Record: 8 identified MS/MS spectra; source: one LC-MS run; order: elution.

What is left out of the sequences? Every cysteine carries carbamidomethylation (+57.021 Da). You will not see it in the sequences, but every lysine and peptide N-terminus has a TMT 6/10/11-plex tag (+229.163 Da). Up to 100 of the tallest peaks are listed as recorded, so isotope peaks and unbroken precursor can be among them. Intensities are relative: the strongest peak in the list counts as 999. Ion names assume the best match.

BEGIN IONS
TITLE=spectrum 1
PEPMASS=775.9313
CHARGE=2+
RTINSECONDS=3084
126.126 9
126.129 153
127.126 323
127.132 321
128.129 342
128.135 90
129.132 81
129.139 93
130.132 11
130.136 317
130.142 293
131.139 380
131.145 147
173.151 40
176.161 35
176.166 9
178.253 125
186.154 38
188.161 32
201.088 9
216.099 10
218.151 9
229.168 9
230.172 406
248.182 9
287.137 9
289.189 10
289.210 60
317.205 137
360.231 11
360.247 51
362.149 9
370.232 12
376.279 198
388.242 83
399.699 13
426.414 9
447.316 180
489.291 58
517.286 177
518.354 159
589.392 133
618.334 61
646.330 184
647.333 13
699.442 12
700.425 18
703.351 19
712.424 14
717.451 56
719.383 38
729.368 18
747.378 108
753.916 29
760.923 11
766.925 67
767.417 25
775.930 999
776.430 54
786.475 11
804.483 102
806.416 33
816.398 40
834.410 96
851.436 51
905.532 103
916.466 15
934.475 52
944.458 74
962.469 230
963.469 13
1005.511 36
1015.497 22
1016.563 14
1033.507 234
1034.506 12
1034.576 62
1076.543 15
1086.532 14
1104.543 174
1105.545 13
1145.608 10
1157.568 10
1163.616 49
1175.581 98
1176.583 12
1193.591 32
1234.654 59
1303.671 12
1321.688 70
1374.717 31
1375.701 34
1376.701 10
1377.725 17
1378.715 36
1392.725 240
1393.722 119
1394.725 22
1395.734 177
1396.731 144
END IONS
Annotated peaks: 775.930 is p++, 230.172 is tag ion, 131.139 is reporter ion, 128.129 is reporter ion, 127.126 is reporter ion, 127.132 is reporter ion, 130.136 is reporter ion, 130.142 is reporter ion, 1033.507 is b(8), 962.469 is b(7), 376.279 is y(1), 646.330 is b(4), 447.316 is y(2), 517.286 is b(3), 1104.543 is b(9), 518.354 is y(3), 126.129 is reporter ion, 131.145 is reporter ion, 317.205 is b(1), 589.392 is y(4), 747.378 is b(5), 905.532 is y(7), 804.483 is y(6), 1175.581 is b(10), 834.410 is b(6), 129.139 is reporter ion, 128.135 is reporter ion, 388.242 is b(2), 129.132 is reporter ion, 944.458 is b(7)-H2O, 766.925 is p-H2O++, 1034.576 is y(8), 618.334 is a(4), 289.210 is a(1), 1234.654 is y(10), 489.291 is a(3), 717.451 is y(5), 776.430 is p++ M+1, 934.475 is a(7), 360.247 is a(2), 1163.616 is y(9), 816.398 is b(6)-H2O, 719.383 is a(5), 1005.511 is a(8), 806.416 is a(6), 767.417 is p-NH3++, 1015.497 is b(8)-H2O, 700.425 is y(5)-NH3, 729.368 is b(5)-H2O, 1076.543 is a(9), 1086.532 is b(9)-H2O, 1016.563 is y(8)-H2O, 963.469 is b(7) M+1, 647.333 is b(4) M+1, 1105.545 is b(9) M+1, 1034.506 is b(8) M+1, 1176.583 is b(10) M+1, 370.232 is b(2)-H2O, 130.132 is reporter ion, 786.475 is y(6)-H2O, 1157.568 is b(10)-H2O, 1145.608 is y(9)-H2O, 216.099 is SQ internal, 287.137 is SQA internal, 126.126 is reporter ion, 201.088 is AE internal
Candidate sequences:
* SAEETSQAAAK: 99%

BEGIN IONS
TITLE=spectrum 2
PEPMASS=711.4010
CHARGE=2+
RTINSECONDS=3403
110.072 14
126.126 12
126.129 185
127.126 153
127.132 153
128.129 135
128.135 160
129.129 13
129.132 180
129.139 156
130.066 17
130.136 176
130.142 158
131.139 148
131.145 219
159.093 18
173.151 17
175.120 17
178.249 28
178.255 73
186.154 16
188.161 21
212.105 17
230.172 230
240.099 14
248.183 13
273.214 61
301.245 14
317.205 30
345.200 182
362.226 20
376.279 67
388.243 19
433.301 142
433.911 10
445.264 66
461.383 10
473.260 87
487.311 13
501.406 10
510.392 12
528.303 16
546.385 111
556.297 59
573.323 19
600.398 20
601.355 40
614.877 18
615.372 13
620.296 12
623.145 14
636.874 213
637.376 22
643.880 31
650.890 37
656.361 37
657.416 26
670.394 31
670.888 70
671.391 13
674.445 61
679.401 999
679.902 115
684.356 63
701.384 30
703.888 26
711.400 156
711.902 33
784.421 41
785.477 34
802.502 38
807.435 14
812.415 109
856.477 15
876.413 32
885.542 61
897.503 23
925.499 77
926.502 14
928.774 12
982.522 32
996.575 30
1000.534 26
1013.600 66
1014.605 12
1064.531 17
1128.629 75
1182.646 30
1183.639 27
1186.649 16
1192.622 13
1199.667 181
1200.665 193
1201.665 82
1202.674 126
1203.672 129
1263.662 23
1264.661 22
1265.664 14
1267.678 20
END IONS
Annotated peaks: 679.401 is p-CH4SO++, 230.172 is tag ion, 131.145 is reporter ion, 126.129 is reporter ion, 345.200 is b(1), 129.132 is reporter ion, 130.136 is reporter ion, 128.135 is reporter ion, 130.142 is reporter ion, 129.139 is reporter ion, 711.400 is p++, 127.126 is reporter ion, 127.132 is reporter ion, 131.139 is reporter ion, 433.301 is y(2), 128.129 is reporter ion, 679.902 is p-CH4SO++ M+1, 546.385 is y(3), 812.415 is b(5)-CH4SO, 473.260 is b(2), 925.499 is b(6)-CH4SO, 376.279 is y(1), 445.264 is a(2), 1013.600 is y(7)-CH4SO, 684.356 is b(4)-CH4SO, 674.445 is y(4), 885.542 is y(6)-CH4SO, 556.297 is b(3)-CH4SO, 802.502 is y(5), 785.477 is y(5)-NH3, 711.902 is p++ M+1, 876.413 is b(5), 982.522 is b(7)-CH4SO, 317.205 is a(1), 657.416 is y(4)-NH3, 926.502 is b(6)-CH4SO M+1, 129.129 is reporter ion, 126.126 is reporter ion, 620.296 is b(3), 1014.605 is y(7)-CH4SO M+1
Candidate sequences:
* DQM(+15.99)QQLGK: 99%

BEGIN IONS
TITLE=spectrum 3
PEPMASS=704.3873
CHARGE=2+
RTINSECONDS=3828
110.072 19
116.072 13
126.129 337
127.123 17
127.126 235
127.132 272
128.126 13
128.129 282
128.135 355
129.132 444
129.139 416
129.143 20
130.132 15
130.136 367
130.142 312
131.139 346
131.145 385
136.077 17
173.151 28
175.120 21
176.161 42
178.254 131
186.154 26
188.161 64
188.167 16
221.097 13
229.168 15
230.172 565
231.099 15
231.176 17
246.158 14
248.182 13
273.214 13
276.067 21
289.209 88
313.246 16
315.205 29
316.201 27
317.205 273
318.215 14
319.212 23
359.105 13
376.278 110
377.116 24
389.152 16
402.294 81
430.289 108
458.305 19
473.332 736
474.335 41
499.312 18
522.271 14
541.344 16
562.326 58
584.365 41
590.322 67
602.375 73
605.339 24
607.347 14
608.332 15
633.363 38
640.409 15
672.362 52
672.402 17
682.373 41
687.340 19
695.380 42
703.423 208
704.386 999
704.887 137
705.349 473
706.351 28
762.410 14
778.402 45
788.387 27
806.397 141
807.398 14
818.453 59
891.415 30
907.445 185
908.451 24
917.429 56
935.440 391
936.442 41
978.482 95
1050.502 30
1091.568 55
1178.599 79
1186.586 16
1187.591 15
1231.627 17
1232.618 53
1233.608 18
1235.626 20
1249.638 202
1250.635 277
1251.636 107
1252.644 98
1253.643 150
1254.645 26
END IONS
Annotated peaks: 704.386 is p++, 473.332 is y(2), 230.172 is tag ion, 129.132 is reporter ion, 129.139 is reporter ion, 935.440 is b(6), 131.145 is reporter ion, 130.136 is reporter ion, 128.135 is reporter ion, 131.139 is reporter ion, 126.129 is reporter ion, 130.142 is reporter ion, 128.129 is reporter ion, 317.205 is b(1), 127.132 is reporter ion, 127.126 is reporter ion, 907.445 is a(6), 806.397 is b(5), 704.887 is p++ M+1, 376.278 is y(1), 430.289 is b(2), 978.482 is y(6), 289.209 is a(1), 402.294 is a(2), 602.375 is y(3), 590.322 is b(3), 818.453 is y(5), 562.326 is a(3), 917.429 is b(6)-H2O, 1091.568 is y(7), 778.402 is a(5), 695.380 is p-H2O++, 474.335 is y(2) M+1, 936.442 is b(6) M+1, 584.365 is y(3)-H2O, 788.387 is b(5)-H2O, 908.451 is a(6) M+1, 377.116 is CDT internal, 276.067 is CD internal, 129.143 is reporter ion, 687.340 is b(4)-H2O, 127.123 is reporter ion, 231.176 is tag ion M+1, 389.152 is LCD internal, 130.132 is reporter ion, 231.099 is TE internal, 807.398 is b(5) M+1, 359.105 is CDT-H2O internal, 128.126 is reporter ion
Candidate sequences:
* SLCDTEPK: 99%

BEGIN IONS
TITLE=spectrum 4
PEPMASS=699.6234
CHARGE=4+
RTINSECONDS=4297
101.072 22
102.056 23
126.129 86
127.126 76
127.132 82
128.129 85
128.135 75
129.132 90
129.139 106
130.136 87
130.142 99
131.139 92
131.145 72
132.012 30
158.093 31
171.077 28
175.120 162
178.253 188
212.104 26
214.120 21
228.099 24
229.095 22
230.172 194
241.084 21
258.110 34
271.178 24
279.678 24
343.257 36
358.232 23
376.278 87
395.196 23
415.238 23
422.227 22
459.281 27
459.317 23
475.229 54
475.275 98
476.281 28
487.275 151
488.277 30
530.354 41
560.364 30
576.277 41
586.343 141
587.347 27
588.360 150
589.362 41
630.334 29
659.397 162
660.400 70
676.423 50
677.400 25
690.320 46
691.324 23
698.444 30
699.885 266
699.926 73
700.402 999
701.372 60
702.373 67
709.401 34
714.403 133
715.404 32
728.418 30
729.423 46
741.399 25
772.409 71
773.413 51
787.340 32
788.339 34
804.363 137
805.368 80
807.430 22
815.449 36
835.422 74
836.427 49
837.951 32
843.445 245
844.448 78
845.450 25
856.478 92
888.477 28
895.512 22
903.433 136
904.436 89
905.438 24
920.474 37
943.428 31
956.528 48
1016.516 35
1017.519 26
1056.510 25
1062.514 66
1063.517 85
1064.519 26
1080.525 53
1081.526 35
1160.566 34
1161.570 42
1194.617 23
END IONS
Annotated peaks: 843.445 is b(5), 230.172 is tag ion, 487.275 is b(2), 586.343 is b(3), 714.403 is b(4), 129.139 is reporter ion, 130.142 is reporter ion, 131.139 is reporter ion, 856.478 is y(6)-CH4SO, 129.132 is reporter ion, 376.278 is y(1), 130.136 is reporter ion, 126.129 is reporter ion, 128.129 is reporter ion, 127.132 is reporter ion, 844.448 is b(5) M+1, 127.126 is reporter ion, 128.135 is reporter ion, 131.145 is reporter ion, 956.528 is b(6), 530.354 is y(3)-CH4SO, 920.474 is y(6), 815.449 is a(5), 709.401 is y(9)-CH4SO++, 715.404 is b(4) M+1, 488.277 is b(2) M+1, 459.281 is a(2), 587.347 is b(3) M+1, 741.399 is y(9)++, 845.450 is b(5) M+2, 358.232 is b(1), 459.317 is y(2)-CH4SO, 102.056 is Imm-E, 101.072 is Imm-Q
Candidate sequences:
* QEVQELTEQGM(+15.99)KPNDAM(+15.99)K: 99%

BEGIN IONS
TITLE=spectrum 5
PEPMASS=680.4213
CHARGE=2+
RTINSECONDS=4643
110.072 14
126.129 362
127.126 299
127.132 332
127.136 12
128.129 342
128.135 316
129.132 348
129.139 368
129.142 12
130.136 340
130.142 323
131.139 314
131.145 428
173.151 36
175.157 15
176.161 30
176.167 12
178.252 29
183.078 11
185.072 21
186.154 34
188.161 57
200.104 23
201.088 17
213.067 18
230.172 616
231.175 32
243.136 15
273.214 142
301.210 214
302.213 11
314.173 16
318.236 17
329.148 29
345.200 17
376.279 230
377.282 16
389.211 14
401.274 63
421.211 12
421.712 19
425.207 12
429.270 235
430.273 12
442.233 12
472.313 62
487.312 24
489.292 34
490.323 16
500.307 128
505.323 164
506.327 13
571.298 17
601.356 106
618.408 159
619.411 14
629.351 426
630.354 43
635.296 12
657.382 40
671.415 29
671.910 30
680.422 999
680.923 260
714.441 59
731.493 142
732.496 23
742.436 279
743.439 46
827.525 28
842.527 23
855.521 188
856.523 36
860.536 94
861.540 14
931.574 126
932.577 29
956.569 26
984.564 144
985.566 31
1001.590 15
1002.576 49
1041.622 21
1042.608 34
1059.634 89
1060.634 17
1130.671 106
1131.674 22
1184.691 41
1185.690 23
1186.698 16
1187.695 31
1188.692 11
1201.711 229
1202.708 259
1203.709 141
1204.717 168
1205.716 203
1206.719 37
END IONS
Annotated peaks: 680.422 is p++, 230.172 is tag ion, 131.145 is reporter ion, 629.351 is b(4), 129.139 is reporter ion, 126.129 is reporter ion, 129.132 is reporter ion, 128.129 is reporter ion, 130.136 is reporter ion, 127.132 is reporter ion, 130.142 is reporter ion, 128.135 is reporter ion, 131.139 is reporter ion, 127.126 is reporter ion, 742.436 is b(5), 680.923 is p++ M+1, 429.270 is b(2), 376.279 is y(1), 301.210 is b(1), 855.521 is b(6), 505.323 is y(2), 618.408 is y(3), 984.564 is b(7), 731.493 is y(4), 273.214 is a(1), 500.307 is b(3), 931.574 is y(6), 601.356 is a(4), 860.536 is y(5), 1059.634 is y(7), 401.274 is a(2), 472.313 is a(3), 714.441 is a(5), 743.439 is b(5) M+1, 630.354 is b(4) M+1, 856.523 is b(6) M+1, 1042.608 is y(7)-NH3, 231.175 is tag ion M+1, 985.566 is b(7) M+1, 671.910 is p-NH3++, 932.577 is y(6) M+1, 329.148 is QAE internal, 671.415 is p-H2O++, 827.525 is a(6), 956.569 is a(7), 487.312 is y(2)-H2O, 842.527 is y(5)-H2O, 732.496 is y(4) M+1, 200.104 is QA internal, 1041.622 is y(7)-H2O, 201.088 is AE internal, 1060.634 is y(7) M+1, 377.282 is y(1) M+1, 314.173 is AEL internal, 243.136 is EL internal, 861.540 is y(5) M+1, 619.411 is y(3) M+1, 506.327 is y(2) M+1, 129.142 is reporter ion, 442.233 is QAEL internal, 430.273 is b(2) M+1, 127.136 is reporter ion, 302.213 is b(1) M+1, 183.078 is AE-H2O internal
Candidate sequences:
* AQAELLEK: 99%

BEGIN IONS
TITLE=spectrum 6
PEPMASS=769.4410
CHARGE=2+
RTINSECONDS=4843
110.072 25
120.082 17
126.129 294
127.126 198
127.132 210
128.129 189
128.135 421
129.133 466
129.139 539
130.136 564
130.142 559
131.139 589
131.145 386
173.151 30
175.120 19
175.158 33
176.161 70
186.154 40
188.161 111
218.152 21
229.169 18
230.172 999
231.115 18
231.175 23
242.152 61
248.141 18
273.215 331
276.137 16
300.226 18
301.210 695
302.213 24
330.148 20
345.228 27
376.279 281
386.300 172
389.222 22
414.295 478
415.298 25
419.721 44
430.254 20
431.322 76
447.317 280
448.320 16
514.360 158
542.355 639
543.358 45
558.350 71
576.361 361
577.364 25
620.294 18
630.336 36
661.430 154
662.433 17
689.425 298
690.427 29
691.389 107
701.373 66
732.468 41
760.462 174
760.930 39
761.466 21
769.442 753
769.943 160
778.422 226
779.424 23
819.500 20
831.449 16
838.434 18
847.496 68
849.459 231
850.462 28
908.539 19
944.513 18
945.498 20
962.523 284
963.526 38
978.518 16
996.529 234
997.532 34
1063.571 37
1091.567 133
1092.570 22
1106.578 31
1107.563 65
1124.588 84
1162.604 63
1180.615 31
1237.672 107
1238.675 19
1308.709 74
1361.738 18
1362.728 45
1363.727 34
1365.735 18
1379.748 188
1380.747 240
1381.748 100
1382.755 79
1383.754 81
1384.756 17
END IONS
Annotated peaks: 230.172 is tag ion, 769.442 is p++, 301.210 is b(1), 542.355 is b(3), 131.139 is reporter ion, 130.136 is reporter ion, 130.142 is reporter ion, 129.139 is reporter ion, 414.295 is b(2), 129.133 is reporter ion, 128.135 is reporter ion, 131.145 is reporter ion, 576.361 is y(3), 273.215 is a(1), 689.425 is b(4), 126.129 is reporter ion, 962.523 is b(7), 376.279 is y(1), 447.317 is y(2), 996.529 is y(7), 849.459 is y(6), 778.422 is y(5), 127.132 is reporter ion, 127.126 is reporter ion, 128.129 is reporter ion, 760.462 is b(5), 386.300 is a(2), 769.943 is p++ M+1, 514.360 is a(3), 661.430 is a(4), 1091.567 is b(8), 1237.672 is y(9), 691.389 is y(4), 1124.588 is y(8), 558.350 is y(3)-H2O, 847.496 is b(6), 1107.563 is y(8)-NH3, 1162.604 is b(9), 242.152 is LQ internal, 543.358 is b(3) M+1, 732.468 is a(5), 760.930 is p-NH3++, 963.526 is b(7) M+1, 1063.571 is a(8), 997.532 is y(7) M+1, 1106.578 is y(8)-H2O, 690.427 is b(4) M+1, 850.462 is y(6) M+1, 577.364 is y(3) M+1, 415.298 is b(2) M+1, 302.213 is b(1) M+1, 779.424 is y(5) M+1, 231.175 is tag ion M+1, 1092.570 is b(8) M+1, 389.222 is LQF internal, 761.466 is b(5) M+1, 819.500 is a(6), 945.498 is b(7)-NH3, 1238.675 is y(9) M+1, 944.513 is b(7)-H2O, 248.141 is QF-CO internal, 120.082 is Imm-F, 662.433 is a(4) M+1, 276.137 is QF internal, 448.320 is y(2) M+1, 978.518 is y(7)-H2O, 831.449 is y(6)-H2O
Candidate sequences:
* ALQFASDEAK: 99%

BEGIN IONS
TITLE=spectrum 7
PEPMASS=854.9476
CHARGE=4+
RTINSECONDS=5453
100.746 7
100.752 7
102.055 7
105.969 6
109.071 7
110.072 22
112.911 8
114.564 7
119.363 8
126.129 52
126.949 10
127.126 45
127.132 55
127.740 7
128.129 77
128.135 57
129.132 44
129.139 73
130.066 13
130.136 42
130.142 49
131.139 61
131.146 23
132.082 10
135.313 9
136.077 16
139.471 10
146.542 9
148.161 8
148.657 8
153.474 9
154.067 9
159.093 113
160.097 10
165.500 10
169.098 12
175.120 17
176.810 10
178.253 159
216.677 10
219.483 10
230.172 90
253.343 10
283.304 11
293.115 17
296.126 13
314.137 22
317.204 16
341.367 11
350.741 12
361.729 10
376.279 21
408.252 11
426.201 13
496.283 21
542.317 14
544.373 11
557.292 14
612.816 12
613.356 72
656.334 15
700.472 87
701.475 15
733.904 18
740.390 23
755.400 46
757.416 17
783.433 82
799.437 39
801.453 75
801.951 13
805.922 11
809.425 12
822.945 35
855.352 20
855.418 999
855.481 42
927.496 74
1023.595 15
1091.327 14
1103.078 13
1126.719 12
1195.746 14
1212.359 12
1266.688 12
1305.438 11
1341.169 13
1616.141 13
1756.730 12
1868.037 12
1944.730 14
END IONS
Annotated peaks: 159.093 is Imm-W, 230.172 is tag ion, 700.472 is y(4), 128.129 is reporter ion, 927.496 is b(7), 129.139 is reporter ion, 613.356 is b(5), 131.139 is reporter ion, 128.135 is reporter ion, 127.132 is reporter ion, 126.129 is reporter ion, 130.142 is reporter ion, 127.126 is reporter ion, 129.132 is reporter ion, 130.136 is reporter ion, 799.437 is b(6), 131.146 is reporter ion, 314.137 is PTD internal, 110.072 is Imm-H, 733.904 is y(11)++, 175.120 is y(1), 317.204 is b(1), 1023.595 is y(7), 701.475 is y(4) M+1, 542.317 is b(4), 296.126 is PTD-H2O internal, 426.201 is PAAAD internal, 1266.688 is y(9), 350.741 is y(4)++, 408.252 is y(5)++, 160.097 is Imm-W M+1
Candidate sequences:
* SPAGAWQWVPTDPAAADTVQDAHDPAKR: 90%

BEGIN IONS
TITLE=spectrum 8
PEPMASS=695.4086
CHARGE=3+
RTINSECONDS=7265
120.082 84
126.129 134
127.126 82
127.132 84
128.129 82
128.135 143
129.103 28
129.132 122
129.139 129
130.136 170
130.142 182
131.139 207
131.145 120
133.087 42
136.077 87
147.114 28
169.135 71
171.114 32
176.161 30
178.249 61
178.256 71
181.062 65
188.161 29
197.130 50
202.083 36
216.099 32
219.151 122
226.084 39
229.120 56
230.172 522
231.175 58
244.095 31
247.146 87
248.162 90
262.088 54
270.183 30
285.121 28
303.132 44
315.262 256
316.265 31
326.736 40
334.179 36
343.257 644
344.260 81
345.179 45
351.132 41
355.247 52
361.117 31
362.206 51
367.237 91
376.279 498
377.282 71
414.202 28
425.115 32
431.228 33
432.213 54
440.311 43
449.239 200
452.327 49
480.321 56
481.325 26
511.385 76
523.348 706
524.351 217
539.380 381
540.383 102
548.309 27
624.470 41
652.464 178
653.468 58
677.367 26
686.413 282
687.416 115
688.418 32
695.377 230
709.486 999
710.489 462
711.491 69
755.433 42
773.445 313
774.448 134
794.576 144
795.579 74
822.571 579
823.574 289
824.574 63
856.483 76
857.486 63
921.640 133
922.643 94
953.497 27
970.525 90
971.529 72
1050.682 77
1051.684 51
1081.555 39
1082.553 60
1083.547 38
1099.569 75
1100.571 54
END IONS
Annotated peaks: 709.486 is b(5), 523.348 is y(2), 343.257 is b(1), 822.571 is b(6), 230.172 is tag ion, 376.279 is y(1), 710.489 is b(5) M+1, 539.380 is b(3), 773.445 is y(4), 823.574 is b(6) M+1, 686.413 is y(3), 315.262 is a(1), 524.351 is y(2) M+1, 131.139 is reporter ion, 130.142 is reporter ion, 652.464 is b(4), 130.136 is reporter ion, 794.576 is a(6), 128.135 is reporter ion, 774.448 is y(4) M+1, 126.129 is reporter ion, 921.640 is b(7), 129.139 is reporter ion, 129.132 is reporter ion, 131.145 is reporter ion, 687.416 is y(3) M+1, 540.383 is b(3) M+1, 922.643 is b(7) M+1, 367.237 is PVLG internal, 970.525 is y(6)-CH4SO, 136.077 is Imm-Y, 127.132 is reporter ion, 120.082 is Imm-F, 127.126 is reporter ion, 128.129 is reporter ion, 344.260 is b(1) M+1, 1050.682 is b(8), 856.483 is y(5)-CH4SO, 511.385 is a(3), 1099.569 is y(7)-CH4SO, 795.579 is a(6) M+1, 971.529 is y(6)-CH4SO M+1, 169.135 is PV-CO internal, 377.282 is y(1) M+1, 711.491 is b(5) M+2, 824.574 is b(6) M+2, 857.486 is y(5)-CH4SO M+1, 653.468 is b(4) M+1, 231.175 is tag ion M+1, 480.321 is PVLGL internal, 229.120 is VE internal, 1100.571 is y(7)-CH4SO M+1, 262.088 is NM(+15.99) internal, 1051.684 is b(8) M+1, 197.130 is PV internal, 440.311 is b(2), 755.433 is y(4)-H2O, 624.470 is a(4), 226.084 is EN-H2O internal, 216.099 is EN-CO internal, 688.418 is y(3) M+2, 171.114 is LG internal, 316.265 is a(1) M+1, 244.095 is EN internal, 270.183 is VLG internal, 481.325 is PVLGL internal M+1
Candidate sequences:
* IPVLGLVENM(+15.99)SYFK: 99%

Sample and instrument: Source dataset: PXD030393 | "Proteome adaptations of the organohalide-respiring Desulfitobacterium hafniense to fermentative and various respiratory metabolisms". The material is from Desulfitobacterium hafniense DCB-2. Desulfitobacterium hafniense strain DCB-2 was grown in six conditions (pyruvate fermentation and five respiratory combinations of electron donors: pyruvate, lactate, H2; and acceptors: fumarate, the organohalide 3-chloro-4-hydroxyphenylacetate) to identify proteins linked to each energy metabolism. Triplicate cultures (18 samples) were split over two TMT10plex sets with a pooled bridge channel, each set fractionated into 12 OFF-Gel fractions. Sample conditions: strain: DCB-2; material: cells; extract: OFF-Gel peptide fraction; fraction: 02. Cleavage enzyme: trypsin. Spectra were acquired by HCD fragmentation; the instrument was Orbitrap Fusion Lumos.